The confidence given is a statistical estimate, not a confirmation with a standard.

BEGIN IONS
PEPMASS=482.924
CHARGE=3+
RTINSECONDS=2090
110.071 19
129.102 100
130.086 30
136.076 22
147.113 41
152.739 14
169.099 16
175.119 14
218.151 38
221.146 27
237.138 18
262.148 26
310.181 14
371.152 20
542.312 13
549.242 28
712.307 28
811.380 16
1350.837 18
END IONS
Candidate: KKIEHVYSDEAK
Assignment confidence: confident, 99%
Modified residues: none
Elemental formula: C64H103N17O21
Calculated mass: 1445.7514 Da
Organism: Streptococcus pneumoniae
Explained peaks:
mz,ion
129.102,b2++
147.113,y1
218.151,y2
130.086,y1-NH3
712.307,y6
549.242,y5
136.076,Y immonium
110.071,H immonium
811.380,y7
310.181,b5-NH3++

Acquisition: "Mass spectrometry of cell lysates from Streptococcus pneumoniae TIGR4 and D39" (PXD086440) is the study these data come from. Species listed for the study: Streptococcus pneumoniae TIGR4 and Streptococcus pneumoniae D39. Digestion protease: trypsin. What were the spectra measured on? Q Exactive HF.